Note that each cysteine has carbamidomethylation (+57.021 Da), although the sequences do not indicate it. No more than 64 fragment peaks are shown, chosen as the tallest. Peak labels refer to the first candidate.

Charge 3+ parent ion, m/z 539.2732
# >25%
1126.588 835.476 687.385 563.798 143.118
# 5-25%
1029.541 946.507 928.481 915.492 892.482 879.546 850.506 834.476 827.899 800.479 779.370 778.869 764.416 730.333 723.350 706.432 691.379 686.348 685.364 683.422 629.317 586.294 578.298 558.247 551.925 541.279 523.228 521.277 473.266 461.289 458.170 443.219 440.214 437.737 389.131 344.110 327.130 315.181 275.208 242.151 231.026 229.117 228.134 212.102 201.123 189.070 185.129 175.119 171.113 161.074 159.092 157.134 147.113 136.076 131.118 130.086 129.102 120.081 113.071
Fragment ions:
| m/z | ion |
|---|---|
| 147.113 | y1 |
| 275.208 | y2 |
| 461.289 | y3 |
| 687.385 | y5 |
| 915.492 | y7 |
| 1029.541 | y8 |
| 1126.588 | y9 |
| 563.798 | y9 2+ |
| 629.317 | y10 2+ |
| 723.350 | y12 2+ |
| 171.113 | b2 |
| 228.134 | b3 |
| 129.102 | y1-H2O |
| 130.086 | y1-NH3 |
| 143.118 | a2 |
| 161.074 | int GM-CO |
| 189.070 | int GM |
| 201.123 | int DI-CO |
| 212.102 | int PN |
| 229.117 | int DI |
| 315.181 | int WK |
| 327.130 | int PND |
| 440.214 | int PNDI |
| 458.170 | int MPND |
| 541.279 | int PEWK |
| 159.092 | imm(W) |
Suggested sequence: GIGMMPNDIPEWKK (high)
Modifications: none; Formula: C72H114N18O20S2; Precursor error: +4.9 ppm; Bonds covered: 10 of 13; Taxon: Homo sapiens

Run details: Taxon: Homo sapiens. Recorded for this sample: strain: HEK293T; material: cells. Peptides were produced with trypsin as the protease. For these spectra the fragmentation method was HCD.